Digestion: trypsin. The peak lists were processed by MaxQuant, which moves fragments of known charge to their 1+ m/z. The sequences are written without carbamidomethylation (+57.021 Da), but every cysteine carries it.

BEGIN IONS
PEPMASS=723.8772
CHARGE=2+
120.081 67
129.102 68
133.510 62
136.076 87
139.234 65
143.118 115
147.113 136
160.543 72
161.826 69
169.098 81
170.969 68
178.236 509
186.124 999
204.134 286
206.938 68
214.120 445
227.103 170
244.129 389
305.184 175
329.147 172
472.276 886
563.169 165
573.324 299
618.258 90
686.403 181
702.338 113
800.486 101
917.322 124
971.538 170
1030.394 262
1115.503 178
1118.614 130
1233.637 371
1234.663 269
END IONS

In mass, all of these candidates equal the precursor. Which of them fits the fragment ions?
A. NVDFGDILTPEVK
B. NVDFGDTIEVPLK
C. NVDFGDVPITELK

Best fit: A
Matched ions (b and y): 9 for A, 6 for B and 6 for C.

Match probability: 99%
Annotated peaks: immonium F 120.081, y1-H2O 129.102, y1 147.113, a2 186.124, b2 214.120, internal PE 227.103, b3 329.147, y4 472.276, y5 573.324, y6 686.403, y9 971.538, y10 1118.614, y11 1233.637